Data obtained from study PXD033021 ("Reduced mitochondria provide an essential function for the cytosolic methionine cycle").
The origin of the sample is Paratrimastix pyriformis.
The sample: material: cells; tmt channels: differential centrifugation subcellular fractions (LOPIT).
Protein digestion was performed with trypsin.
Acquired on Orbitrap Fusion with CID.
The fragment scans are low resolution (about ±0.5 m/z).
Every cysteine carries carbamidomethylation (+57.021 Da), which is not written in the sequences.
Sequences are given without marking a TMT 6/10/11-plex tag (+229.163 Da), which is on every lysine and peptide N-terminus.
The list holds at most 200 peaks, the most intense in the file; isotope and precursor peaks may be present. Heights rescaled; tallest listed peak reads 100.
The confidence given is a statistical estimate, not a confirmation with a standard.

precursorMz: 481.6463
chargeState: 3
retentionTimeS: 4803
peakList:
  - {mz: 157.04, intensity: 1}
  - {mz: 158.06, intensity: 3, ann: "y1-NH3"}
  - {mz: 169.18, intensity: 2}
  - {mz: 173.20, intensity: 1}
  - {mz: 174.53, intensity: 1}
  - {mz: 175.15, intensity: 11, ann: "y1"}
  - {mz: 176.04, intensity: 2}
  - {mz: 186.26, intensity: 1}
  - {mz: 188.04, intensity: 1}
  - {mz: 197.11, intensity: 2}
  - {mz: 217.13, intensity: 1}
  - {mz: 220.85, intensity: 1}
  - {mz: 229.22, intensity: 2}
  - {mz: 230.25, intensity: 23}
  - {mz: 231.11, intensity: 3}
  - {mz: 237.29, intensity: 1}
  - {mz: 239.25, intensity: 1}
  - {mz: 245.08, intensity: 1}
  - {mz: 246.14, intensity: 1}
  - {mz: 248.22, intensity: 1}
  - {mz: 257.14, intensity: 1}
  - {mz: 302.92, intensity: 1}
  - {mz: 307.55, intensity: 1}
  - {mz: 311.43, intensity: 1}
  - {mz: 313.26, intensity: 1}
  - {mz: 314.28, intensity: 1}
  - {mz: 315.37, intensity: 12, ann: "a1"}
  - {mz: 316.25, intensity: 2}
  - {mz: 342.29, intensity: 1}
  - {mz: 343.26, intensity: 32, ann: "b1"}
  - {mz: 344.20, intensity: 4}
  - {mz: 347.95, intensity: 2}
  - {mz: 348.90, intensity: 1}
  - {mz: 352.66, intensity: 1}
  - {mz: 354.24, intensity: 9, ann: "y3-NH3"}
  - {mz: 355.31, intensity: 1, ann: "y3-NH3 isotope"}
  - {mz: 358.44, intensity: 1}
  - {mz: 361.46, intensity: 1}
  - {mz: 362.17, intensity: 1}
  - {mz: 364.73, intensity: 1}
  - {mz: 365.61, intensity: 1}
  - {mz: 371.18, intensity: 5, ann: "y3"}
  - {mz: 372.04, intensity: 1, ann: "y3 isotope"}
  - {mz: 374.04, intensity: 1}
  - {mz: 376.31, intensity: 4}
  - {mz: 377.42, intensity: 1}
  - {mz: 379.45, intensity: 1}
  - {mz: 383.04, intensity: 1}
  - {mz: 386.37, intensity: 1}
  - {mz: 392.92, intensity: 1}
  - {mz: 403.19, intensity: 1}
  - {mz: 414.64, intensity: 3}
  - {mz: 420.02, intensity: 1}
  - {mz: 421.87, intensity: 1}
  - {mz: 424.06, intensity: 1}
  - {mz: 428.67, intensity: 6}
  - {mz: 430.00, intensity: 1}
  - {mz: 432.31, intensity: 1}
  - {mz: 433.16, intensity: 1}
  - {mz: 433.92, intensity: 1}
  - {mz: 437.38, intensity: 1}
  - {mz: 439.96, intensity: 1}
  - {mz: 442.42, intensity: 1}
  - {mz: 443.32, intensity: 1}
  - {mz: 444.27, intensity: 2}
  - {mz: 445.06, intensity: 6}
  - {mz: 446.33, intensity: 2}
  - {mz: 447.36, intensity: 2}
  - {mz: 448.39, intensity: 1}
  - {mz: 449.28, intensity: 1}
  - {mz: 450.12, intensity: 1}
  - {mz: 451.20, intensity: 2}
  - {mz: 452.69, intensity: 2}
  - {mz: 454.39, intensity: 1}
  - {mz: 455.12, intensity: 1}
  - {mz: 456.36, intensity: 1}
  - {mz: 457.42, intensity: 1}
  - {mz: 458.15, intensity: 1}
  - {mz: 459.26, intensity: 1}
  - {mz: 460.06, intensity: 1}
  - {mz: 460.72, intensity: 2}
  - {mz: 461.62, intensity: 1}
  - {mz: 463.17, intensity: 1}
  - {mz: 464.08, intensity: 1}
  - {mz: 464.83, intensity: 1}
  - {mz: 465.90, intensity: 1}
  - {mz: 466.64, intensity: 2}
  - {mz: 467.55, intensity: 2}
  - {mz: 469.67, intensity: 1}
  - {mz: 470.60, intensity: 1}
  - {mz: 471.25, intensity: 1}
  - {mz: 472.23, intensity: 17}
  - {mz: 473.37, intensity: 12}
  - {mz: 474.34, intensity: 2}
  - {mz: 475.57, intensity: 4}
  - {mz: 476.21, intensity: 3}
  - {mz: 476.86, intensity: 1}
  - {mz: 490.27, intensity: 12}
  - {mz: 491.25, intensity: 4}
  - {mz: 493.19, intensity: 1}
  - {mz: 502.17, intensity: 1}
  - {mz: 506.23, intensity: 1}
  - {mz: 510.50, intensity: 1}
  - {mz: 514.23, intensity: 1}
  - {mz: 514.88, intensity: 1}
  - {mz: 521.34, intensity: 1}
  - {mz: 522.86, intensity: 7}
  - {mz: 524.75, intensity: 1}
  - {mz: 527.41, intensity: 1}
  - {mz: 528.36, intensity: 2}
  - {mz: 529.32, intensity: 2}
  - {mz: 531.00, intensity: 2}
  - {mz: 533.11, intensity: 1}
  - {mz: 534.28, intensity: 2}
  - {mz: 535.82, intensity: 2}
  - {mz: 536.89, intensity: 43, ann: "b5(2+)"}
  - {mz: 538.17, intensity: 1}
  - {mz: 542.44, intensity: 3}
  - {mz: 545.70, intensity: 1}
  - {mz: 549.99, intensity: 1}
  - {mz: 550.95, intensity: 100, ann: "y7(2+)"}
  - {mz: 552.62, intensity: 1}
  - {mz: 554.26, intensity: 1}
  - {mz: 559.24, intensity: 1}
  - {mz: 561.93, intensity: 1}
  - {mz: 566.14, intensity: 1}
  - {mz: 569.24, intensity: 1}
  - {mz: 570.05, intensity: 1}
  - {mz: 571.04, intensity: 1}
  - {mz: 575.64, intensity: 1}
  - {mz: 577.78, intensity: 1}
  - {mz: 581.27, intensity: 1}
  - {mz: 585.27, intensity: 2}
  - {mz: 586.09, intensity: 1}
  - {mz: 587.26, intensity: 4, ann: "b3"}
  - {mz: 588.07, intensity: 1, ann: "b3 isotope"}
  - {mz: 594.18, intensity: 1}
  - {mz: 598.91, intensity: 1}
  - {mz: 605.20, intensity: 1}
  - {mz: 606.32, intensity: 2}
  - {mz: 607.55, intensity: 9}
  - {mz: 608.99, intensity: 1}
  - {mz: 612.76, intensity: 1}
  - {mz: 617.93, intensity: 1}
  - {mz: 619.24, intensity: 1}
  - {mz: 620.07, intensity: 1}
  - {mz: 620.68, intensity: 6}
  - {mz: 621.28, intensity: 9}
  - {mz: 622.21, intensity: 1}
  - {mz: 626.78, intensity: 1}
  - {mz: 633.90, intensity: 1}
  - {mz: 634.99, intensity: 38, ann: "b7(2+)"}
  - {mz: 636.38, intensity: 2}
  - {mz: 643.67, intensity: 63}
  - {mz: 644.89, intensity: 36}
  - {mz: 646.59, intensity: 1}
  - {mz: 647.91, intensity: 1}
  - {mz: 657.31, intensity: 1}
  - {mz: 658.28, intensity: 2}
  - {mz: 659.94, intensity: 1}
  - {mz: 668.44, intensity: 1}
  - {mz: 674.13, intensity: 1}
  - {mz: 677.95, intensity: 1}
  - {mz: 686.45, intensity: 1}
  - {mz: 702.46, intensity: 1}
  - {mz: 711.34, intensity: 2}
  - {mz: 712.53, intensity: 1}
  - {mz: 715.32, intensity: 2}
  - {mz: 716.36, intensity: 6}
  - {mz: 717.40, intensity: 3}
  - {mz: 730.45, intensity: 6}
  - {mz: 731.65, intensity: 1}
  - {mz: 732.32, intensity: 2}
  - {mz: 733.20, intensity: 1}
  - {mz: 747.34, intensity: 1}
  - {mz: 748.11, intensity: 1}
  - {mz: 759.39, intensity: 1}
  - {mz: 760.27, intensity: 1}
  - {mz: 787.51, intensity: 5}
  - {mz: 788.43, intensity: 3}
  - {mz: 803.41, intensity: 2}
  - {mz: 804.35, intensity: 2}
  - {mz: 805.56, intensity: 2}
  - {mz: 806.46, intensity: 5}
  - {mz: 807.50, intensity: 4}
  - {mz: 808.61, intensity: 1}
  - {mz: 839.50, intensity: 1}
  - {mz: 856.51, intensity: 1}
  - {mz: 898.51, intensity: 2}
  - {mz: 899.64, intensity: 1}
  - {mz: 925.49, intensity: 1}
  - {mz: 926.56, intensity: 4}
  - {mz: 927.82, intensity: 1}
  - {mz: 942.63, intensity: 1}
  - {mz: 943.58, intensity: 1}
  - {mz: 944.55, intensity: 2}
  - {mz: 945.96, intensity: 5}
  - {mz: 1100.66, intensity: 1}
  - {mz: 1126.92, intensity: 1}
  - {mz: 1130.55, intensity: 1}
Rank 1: IPFQKPVR [98%]
Formula: C63[13C]8H117N15[15N]2O14; Theoretical neutral mass: 1441.9175 Da; Precursor mass error: -0.3 ppm; Backbone bonds with an ion: 4 of 7; Protein's organism: Paratrimastix pyriformis